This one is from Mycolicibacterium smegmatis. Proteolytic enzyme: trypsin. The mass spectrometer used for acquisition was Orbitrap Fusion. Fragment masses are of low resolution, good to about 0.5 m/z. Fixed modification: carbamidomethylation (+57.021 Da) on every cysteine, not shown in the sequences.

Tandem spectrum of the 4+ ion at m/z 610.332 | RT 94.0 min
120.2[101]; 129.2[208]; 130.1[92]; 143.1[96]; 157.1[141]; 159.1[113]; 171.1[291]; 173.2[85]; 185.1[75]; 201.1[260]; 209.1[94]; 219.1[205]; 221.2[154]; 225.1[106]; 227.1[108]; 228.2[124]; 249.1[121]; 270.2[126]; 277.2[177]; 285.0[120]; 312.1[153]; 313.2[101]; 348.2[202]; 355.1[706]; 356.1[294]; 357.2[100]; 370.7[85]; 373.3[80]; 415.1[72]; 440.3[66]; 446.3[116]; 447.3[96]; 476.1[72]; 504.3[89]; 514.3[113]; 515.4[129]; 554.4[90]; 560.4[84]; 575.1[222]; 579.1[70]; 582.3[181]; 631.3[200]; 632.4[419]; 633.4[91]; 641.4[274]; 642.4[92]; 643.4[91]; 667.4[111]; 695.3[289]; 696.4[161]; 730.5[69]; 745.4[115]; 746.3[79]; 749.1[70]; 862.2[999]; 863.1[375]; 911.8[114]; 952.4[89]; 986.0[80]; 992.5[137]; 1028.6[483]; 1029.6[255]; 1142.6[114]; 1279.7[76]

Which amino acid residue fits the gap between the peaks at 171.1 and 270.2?
The residue matching the gap of 99.1 is valine (V), residue mass 99.1.

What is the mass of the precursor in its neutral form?
2437.299 Da = 4 × (m/z − 1.00728).

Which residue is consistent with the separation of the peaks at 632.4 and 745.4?
Peak-to-peak difference 113.0; matches leucine or isoleucine (L/I), residue mass 113.1.

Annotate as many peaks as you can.
120.2 F immonium | 143.1 a2 | 171.1 b2 | 270.2 b3 | 373.3 y7^2 | 446.3 y4 | 575.1 y16^3 or y5 | 632.4 y6 | 633.4 y6+i | 745.4 y7 | 749.1 y14^2 | 862.2 y16^2 | 911.8 y17^2 | 1028.6 y10 | 1029.6 y10+i | 1142.6 b11-H2O | 1279.7 b12-H2O

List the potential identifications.
1. IGVAEFVPEFAHLPSVLGEGNKK [99%]

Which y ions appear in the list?
y4, y6, y7, y10, y14, y16 and y17.